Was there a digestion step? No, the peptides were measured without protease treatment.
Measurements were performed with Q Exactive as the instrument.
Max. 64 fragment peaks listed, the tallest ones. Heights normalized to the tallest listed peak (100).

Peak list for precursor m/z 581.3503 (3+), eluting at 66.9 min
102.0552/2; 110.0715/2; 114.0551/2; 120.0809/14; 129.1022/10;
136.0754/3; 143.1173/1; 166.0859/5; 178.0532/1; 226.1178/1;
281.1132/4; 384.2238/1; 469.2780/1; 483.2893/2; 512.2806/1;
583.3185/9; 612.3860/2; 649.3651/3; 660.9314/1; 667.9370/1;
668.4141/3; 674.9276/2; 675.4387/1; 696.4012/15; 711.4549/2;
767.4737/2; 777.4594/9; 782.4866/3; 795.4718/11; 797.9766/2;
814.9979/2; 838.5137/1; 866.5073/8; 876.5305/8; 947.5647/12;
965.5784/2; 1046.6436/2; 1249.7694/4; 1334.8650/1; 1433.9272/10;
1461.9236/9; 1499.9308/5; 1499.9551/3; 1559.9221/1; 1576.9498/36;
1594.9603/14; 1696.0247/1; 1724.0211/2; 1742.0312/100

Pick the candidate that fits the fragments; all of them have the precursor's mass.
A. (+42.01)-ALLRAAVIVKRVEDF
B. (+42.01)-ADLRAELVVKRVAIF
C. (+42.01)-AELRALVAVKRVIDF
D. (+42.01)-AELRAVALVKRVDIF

Which one? C, (+42.01)-AELRALVAVKRVIDF.

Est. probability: 99%
Fragment assignments: prec = 1742.03, b(14) = 1576.95, b(6) = 696.40, imm(F) = 120.08, y(8) = 947.56, b(7) = 795.47, a(13) = 1433.93, y(6) = 777.46, b(13) = 1461.92, b(5) = 583.32, b(8) = 866.51, y(7) = 876.53, y(1) = 166.09, y(13) = 1499.93, y(2) = 281.11, b(11) = 1249.77, y(5) = 649.37, b(12)(2+) = 674.93, y(14)(2+) = 815.00, y(9) = 1046.64, b(1) = 114.06, b(9) = 965.58, b(9)(2+) = 483.29, a(7) = 767.47, imm(E) = 102.06, a(8) = 838.51, b(4) = 512.28, b(14)-NH3 = 1559.92